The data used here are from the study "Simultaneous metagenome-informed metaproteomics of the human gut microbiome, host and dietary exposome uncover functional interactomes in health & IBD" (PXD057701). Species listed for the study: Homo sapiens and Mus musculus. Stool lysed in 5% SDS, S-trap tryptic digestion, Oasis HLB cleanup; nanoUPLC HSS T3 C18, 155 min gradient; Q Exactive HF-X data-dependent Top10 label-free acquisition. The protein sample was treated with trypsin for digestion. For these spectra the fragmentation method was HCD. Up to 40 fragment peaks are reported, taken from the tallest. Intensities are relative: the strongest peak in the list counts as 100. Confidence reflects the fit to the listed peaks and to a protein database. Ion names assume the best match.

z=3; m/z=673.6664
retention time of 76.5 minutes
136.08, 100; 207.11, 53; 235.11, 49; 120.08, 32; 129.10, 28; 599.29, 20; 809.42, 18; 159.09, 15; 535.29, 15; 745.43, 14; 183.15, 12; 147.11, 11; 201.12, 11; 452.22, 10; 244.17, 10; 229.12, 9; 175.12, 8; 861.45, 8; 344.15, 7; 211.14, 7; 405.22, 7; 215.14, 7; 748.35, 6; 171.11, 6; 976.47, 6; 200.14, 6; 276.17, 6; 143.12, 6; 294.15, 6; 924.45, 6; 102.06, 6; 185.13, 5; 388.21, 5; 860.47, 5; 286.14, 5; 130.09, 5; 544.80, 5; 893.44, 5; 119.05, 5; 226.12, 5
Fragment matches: [(147.11, "y1"), (294.15, "y2"), (452.22, "y4"), (599.29, "y5"), (809.42, "y7"), (405.22, "y7(2+)"), (924.45, "y8"), (235.11, "b2"), (129.10, "y1-H2O"), (130.09, "y1-NH3"), (535.29, "y5-CH4SO"), (745.43, "y7-CH4SO"), (207.11, "a2"), (143.12, "internal-AV-CO"), (171.11, "internal-AV"), (183.15, "internal-PI-CO"), (201.12, "internal-VE-CO"), (211.14, "internal-PI"), (229.12, "internal-VE"), (276.17, "internal-FK"), (344.15, "internal-VED"), (102.06, "E immonium"), (120.08, "F immonium"), (136.08, "Y immonium")]
Sequence: YAVEDFKEIDPIFGTM(ox)K
Probability correct: 0.90
Theoretical neutral mass: 2017.9707 Da
Precursor mass error: +3.3 ppm
Intensity explained: 81%
Bonds covered: 7 of 16
Source protein: Amino acid transporter heavy chain SLC3A1 (Slc3a1, Q91WV7)
Protein positions: 174-190
Protein's organism: Mus musculus
Precursor neutral mass: 2017.977 Da